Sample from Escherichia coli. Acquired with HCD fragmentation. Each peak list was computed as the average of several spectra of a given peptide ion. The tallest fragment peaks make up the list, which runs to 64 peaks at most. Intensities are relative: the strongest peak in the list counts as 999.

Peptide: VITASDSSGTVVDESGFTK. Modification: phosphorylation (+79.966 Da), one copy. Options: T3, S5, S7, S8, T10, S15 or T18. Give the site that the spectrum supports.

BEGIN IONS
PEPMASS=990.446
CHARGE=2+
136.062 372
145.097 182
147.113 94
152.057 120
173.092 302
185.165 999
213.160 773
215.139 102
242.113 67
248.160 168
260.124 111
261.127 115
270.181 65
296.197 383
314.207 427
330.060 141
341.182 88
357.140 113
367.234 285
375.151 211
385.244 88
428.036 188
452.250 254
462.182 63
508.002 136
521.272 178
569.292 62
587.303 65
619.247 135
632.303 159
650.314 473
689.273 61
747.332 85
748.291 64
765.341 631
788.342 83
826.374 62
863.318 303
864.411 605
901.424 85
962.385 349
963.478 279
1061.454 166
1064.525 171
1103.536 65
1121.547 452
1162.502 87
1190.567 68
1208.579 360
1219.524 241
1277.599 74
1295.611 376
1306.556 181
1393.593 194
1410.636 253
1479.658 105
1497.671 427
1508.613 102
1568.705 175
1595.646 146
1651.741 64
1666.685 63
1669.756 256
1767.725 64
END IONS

The modification is on S15: VITASDSSGTVVDES[Phospho]GFTK. A fit to y2 at 248.160 and y4 at 452.250 is obtained with S15 and not with T18. A modification at S15 accounts for y7 at 863.318, y8 at 962.385 and y9 at 1061.454, whereas one at T10 does not. y7 at 863.318, y8 at 962.385 and y11 at 1219.524: consistent with S15, not with S8.

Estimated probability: 0.98
Annotated peaks: 145.097 = TA-CO internal | 147.113 = y1 | 173.092 = TA internal | 185.165 = a2 | 213.160 = b2 | 215.139 = IT internal | 242.113 = TAS-H2O internal | 248.160 = y2 | 260.124 = TAS internal | 296.197 = b3-H2O | 314.207 = b3 | 367.234 = b4-H2O | 375.151 = TASD internal | 385.244 = b4 | 452.250 = y4 | 521.272 = y5-H3PO4 | 569.292 = b6-H2O | 587.303 = b6 | 619.247 = y5 | 650.314 = y6-H3PO4 | 748.291 = y6 | 765.341 = y7-H3PO4 | 863.318 = y7 | 864.411 = y8-H3PO4 | 901.424 = b10-H2O | 962.385 = y8 | 963.478 = y9-H3PO4 | 1061.454 = y9 | 1064.525 = y10-H3PO4 | 1121.547 = y11-H3PO4 | 1162.502 = y10 | 1208.579 = y12-H3PO4 | 1219.524 = y11 | 1295.611 = y13-H3PO4 | 1306.556 = y12 | 1393.593 = y13 | 1410.636 = y14-H3PO4 | 1497.671 = y15-H3PO4 | 1508.613 = y14 | 1568.705 = y16-H3PO4 | 1595.646 = y15 | 1666.685 = y16 | 1669.756 = y17-H3PO4 | 1767.725 = y17